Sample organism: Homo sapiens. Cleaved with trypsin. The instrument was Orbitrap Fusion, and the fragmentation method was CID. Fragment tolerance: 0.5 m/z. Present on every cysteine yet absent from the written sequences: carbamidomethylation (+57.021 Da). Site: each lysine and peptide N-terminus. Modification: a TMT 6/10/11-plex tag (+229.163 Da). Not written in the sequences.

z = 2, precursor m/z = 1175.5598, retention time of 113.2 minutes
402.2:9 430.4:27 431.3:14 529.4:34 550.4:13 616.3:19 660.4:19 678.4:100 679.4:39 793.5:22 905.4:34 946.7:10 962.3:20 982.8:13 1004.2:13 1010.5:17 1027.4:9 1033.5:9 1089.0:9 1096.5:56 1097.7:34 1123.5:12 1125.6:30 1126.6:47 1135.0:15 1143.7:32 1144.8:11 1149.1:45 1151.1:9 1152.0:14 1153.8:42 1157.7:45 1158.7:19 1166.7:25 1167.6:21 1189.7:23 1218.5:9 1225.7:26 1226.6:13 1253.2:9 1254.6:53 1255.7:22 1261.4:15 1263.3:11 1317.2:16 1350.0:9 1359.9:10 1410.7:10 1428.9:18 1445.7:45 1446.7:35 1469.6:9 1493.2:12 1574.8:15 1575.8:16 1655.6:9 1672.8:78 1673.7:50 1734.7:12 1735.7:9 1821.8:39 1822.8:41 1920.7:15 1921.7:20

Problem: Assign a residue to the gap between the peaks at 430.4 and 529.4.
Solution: With a residue mass of 99.1, valine (V) matches the gap of 99.0.

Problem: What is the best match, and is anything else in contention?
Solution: TVVSCEGYESSEDQYVLR
How sure: confident

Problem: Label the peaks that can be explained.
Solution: 550.4 y4 | 678.4 y5 | 793.5 y6 | 1096.5 y9 | 1225.7 y10 | 1445.7 y12 | 1574.8 y13 | 1734.7 y14 | 1821.8 y15 | 1920.7 y16 | 1010.5 y17 2+ | 430.4 b2 | 529.4 b3 | 616.3 b4 | 905.4 b6 | 1125.6 b8 | 1254.6 b9 | 1672.8 b13 | 660.4 y5-H2O | 1410.7 b11-H2O | 402.2 a2 | 1166.7 precursor-H2O 2+ | 679.4 y5 isotope | 1097.7 y9 isotope | 1226.6 y10 isotope | 1255.7 b9 isotope | 1446.7 y12 isotope | 1575.8 y13 isotope | 1673.7 b13 isotope | 1735.7 y14 isotope | 1822.8 y15 isotope | 1921.7 y16 isotope